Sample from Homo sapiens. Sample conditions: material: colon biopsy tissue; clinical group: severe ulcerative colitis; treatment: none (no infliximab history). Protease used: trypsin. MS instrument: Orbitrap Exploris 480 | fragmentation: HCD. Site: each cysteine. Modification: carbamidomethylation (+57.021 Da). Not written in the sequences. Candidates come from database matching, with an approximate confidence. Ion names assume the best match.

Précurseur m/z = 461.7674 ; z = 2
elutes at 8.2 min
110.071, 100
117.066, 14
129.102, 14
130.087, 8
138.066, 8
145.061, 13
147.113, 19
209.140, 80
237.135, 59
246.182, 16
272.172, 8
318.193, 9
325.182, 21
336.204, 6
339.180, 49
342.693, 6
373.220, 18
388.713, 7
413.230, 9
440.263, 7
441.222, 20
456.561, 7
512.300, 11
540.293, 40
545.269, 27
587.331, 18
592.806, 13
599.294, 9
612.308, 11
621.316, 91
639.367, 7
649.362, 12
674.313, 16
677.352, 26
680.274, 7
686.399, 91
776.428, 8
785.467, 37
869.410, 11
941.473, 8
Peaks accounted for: 147.113 = y1 | 246.182 = y2 | 440.263 = y4 | 587.331 = y5 | 686.399 = y6 | 785.467 = y7 | 237.135 = b2 | 336.204 = b3 | 540.293 = b5 | 677.352 = b6 | 339.180 = b6(2+) | 776.428 = b7 | 388.713 = b7(2+) | 129.102 = y1-H2O | 130.087 = y1-NH3 | 318.193 = b3-H2O | 209.140 = a2 | 512.300 = a5 | 649.362 = a6 | 441.222 = internal VFGH | 110.071 = imm H
Candidates, best first:
#1 HVVFGHVK [0.99]
PTMs: none
Theoretical neutral mass: 921.5185 Da
Intensity explained: 68%
Taxon: Homo sapiens
Measured neutral mass: 921.520 Da
Order not fixed by the main ion series: none
Likely also present: GSGSRPGIEGDTPR, 3+, precursor 462.56. Ions: 145.061 = b2 | 272.172 = y2 | 373.220 = y3 | 545.269 = y5 | 599.294 = b7 | 674.313 = y6 | 941.473 = y9